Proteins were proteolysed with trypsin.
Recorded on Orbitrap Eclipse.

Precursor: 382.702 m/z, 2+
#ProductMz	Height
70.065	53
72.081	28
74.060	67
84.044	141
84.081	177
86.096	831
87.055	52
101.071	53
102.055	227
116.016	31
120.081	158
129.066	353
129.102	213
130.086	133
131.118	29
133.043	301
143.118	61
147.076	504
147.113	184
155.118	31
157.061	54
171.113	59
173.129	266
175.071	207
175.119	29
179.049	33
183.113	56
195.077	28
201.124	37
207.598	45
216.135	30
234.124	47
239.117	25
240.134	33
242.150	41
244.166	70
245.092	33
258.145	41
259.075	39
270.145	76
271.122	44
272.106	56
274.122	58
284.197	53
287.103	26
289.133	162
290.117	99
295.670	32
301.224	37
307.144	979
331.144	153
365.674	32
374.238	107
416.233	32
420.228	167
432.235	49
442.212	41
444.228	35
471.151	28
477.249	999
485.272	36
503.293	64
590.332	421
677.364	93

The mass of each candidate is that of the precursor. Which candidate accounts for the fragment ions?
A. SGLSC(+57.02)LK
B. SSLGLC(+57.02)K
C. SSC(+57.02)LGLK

B, sequence SSLGLC(+57.02)K.

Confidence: 0.98
Peak assignments:
K-NH3 immonium: 84.081
L/I immonium: 86.096
y1-H2O: 129.102
y1-NH3: 130.086
C(cam) immonium: 133.043
LG-CO internal: 143.118
a2: 147.076
y1: 147.113
b2-H2O: 157.061
LG internal: 171.113
SL-CO internal: 173.129
b2: 175.071
SL-H2O internal: 183.113
SL internal: 201.124
SLG-H2O internal: 240.134
SLG internal: 258.145
b3-H2O: 270.145
LC(+57.02) internal: 274.122
LGL internal: 284.197
y2-H2O: 289.133
y2-NH3: 290.117
y5++: 295.670
y2: 307.144
GLC(+57.02) internal: 331.144
y3: 420.228
LGLC(+57.02) internal: 444.228
y4: 477.249
y5: 590.332
y6: 677.364